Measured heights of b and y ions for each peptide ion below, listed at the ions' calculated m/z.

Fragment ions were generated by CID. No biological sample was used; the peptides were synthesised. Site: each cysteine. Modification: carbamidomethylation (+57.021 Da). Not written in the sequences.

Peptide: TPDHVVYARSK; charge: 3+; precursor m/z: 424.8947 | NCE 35
147.113 (10) (y1+);
195.627 (1) (y3++);
199.108 (15) (b2+);
226.100 (5) (b4++);
231.145 (1) (y4++);
234.145 (2) (y2+);
275.635 (12) (b5++);
312.677 (25) (y5++);
314.135 (13) (b3+);
325.169 (23) (b6++);
362.211 (26) (y6++);
390.246 (12) (y3+);
406.701 (47) (b7++);
411.745 (38) (y7++);
442.219 (7) (b8++);
451.194 (21) (b4+);
461.283 (30) (y4+);
480.275 (80) (y8++);
520.270 (24) (b9++);
537.788 (64) (y9++);
550.262 (37) (b5+);
563.786 (40) (b10++);
586.315 (100) (y10++);
624.346 (49) (y5+);
649.330 (8) (b6+);
723.415 (14) (y6+);
822.483 (3) (y7+);
883.431 (1) (b8+);
959.542 (1) (y8+);
1074.569 (1) (y9+)

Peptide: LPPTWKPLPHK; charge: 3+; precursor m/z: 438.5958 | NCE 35
147.113 (2) (y1+);
191.116 (1) (y3++);
211.144 (43) (b2+);
284.172 (1) (y2+);
296.184 (9) (y5++);
308.197 (1) (b3+);
360.232 (1) (y6++);
381.224 (6) (y3+);
409.245 (2) (b4+);
453.271 (2) (y7++);
467.281 (1) (b8++);
494.309 (1) (y4+);
503.795 (6) (y8++);
515.808 (1) (b9++);
584.337 (16) (b10++);
591.361 (100) (y5+);
595.324 (10) (b5+);
719.456 (1) (y6+);
723.419 (5) (b6+);
820.472 (1) (b7+);
905.536 (1) (y7+);
933.556 (1) (b8+);
1006.583 (1) (y8+);
1030.608 (1) (b9+)

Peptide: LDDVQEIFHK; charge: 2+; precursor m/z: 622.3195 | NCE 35
229.118 (8) (b2+);
284.172 (11) (y2+);
337.187 (1) (y5++);
344.145 (44) (b3+);
401.216 (2) (y6++);
431.240 (38) (y3+);
443.214 (11) (b4+);
450.751 (14) (y7++);
508.264 (100) (y8++);
544.324 (29) (y4+);
549.267 (1) (b9++);
565.777 (35) (y9++);
571.272 (10) (b5+);
673.367 (44) (y5+);
700.315 (15) (b6+);
801.425 (72) (y6+);
813.399 (13) (b7+);
900.494 (24) (y7+);
960.467 (7) (b8+);
1015.521 (25) (y8+);
1097.526 (26) (b9+);
1130.548 (6) (y9+)